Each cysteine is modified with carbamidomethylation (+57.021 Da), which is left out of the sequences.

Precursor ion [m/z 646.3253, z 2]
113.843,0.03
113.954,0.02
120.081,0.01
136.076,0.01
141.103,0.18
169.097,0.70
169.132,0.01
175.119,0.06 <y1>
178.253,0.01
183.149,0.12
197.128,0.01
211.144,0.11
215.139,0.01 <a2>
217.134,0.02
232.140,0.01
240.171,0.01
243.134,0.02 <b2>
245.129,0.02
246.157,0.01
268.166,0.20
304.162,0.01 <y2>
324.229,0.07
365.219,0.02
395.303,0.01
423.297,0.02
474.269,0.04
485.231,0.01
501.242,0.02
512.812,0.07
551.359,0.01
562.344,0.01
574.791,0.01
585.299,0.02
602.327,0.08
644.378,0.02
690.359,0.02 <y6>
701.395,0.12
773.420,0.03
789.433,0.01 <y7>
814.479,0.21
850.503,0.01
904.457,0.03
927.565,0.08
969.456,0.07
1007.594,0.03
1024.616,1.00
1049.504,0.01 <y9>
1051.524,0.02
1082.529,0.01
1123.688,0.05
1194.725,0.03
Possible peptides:
#1 LEMEVALMAER - 0.90
Precursor error: +3.8 ppm
Share of listed intensity explained: 4%
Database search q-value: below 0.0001
Protein: YicC family protein (Moth_0890, Q2RK32)
Residues: 206-216
Organism: Moorella thermoacetica
Measured neutral mass: 1290.636 Da
Stretches of unproven order: L1-E2, M3-E4, A6-A9

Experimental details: Source species: Moorella thermoacetica ATCC 39073. The sample: strain: ATCC 39073. Proteolytic enzyme: trypsin. Spectra were acquired by HCD fragmentation; the instrument was Orbitrap Fusion Lumos.